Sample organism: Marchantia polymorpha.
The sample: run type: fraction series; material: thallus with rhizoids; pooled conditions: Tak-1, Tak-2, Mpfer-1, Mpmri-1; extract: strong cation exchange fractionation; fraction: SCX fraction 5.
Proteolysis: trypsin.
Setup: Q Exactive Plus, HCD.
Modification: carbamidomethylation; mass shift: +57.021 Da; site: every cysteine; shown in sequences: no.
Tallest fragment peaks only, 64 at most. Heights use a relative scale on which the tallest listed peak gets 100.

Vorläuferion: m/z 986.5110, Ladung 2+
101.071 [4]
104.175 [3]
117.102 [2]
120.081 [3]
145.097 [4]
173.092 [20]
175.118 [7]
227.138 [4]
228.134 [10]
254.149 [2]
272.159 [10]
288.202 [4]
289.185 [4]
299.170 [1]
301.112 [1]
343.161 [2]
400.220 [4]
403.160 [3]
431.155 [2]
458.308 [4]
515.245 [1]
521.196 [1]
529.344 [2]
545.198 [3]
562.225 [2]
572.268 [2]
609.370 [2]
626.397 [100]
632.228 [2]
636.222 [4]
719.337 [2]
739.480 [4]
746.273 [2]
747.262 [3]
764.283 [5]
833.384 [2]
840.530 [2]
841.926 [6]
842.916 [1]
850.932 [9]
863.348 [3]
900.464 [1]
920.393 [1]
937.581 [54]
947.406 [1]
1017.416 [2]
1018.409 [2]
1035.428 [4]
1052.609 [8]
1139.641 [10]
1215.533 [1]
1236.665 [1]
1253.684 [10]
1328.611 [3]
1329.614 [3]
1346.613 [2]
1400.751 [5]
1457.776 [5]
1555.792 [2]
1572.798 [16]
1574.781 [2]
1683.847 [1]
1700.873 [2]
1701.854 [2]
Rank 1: TAVQN(deam)GFNSDPTIPAGLIR 0.99
Theoretical neutral mass: 1971.0062 Da; Share of listed intensity explained: 87%; Bond coverage: 16 of 18; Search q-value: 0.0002; Protein's organism: Marchantia polymorpha; Precursor neutral mass: 1971.007 Da
What each peak is: 101.071 [Q immonium]; 120.081 [F immonium]; 145.097 [a2]; 173.092 [b2]; 175.118 [y1]; 228.134 [internal VQ]; 254.149 [b3-H2O]; 272.159 [b3]; 288.202 [y2]; 299.170 [internal AVQ]; 301.112 [internal QN(deam)G]; 343.161 [internal VQN(deam)]; 400.220 [b4]; 458.308 [y4]; 515.245 [b5]; 529.344 [y5]; 572.268 [b6]; 609.370 [y6-NH3]; 626.397 [y6]; 719.337 [b7]; 739.480 [y7]; 833.384 [b8]; 840.530 [y8]; 841.926 [y16-H2O 2+]; 850.932 [y16 2+]; 900.464 [y17 2+]; 937.581 [y9]; 1017.416 [b10-H2O]; 1018.409 [b10-NH3]; 1035.428 [b10]; 1052.609 [y10]; 1139.641 [y11]; 1215.533 [b12-H2O]; 1236.665 [y12-NH3]; 1253.684 [y12]; 1328.611 [b13-H2O]; 1329.614 [b13-H2O iso1]; 1346.613 [b13]; 1400.751 [y13]; 1457.776 [y14]; 1572.798 [y15]; 1683.847 [y16-NH3]; 1700.873 [y16]